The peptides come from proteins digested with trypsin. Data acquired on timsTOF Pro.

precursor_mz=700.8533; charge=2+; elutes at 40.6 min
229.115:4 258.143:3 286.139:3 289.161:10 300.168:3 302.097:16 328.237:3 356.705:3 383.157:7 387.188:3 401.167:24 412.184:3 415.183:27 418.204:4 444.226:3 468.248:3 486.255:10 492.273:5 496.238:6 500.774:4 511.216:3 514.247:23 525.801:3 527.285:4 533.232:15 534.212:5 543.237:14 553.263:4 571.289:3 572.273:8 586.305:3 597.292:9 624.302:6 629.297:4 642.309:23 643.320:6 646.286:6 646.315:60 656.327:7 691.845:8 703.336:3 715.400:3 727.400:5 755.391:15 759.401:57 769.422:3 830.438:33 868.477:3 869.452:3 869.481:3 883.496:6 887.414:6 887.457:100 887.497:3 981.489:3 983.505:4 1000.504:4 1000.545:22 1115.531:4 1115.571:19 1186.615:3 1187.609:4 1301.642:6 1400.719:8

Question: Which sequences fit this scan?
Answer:
1. VDADLGAILDENR, 0.99

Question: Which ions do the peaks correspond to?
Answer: 258.143 = a3, 286.139 = b3, 289.161 = y2, 302.097 = int DAD, 383.157 = b4-H2O, 401.167 = b4, 415.183 = int DADL, 418.204 = y3, 486.255 = a5, 496.238 = b5-H2O, 500.774 = y9++, 514.247 = b5, 533.232 = y4, 553.263 = b6-H2O, 624.302 = b7-H2O, 629.297 = y5-NH3, 642.309 = b7, 646.315 = y5, 691.845 = p-H2O++, 727.400 = a8, 755.391 = b8, 759.401 = y6, 830.438 = y7, 868.477 = b9, 869.452 = y8-H2O, 869.481 = b9 13C, 887.457 = y8, 983.505 = b10, 1000.545 = y9, 1115.571 = y10, 1186.615 = y11, 1187.609 = y11 13C, 1301.642 = y12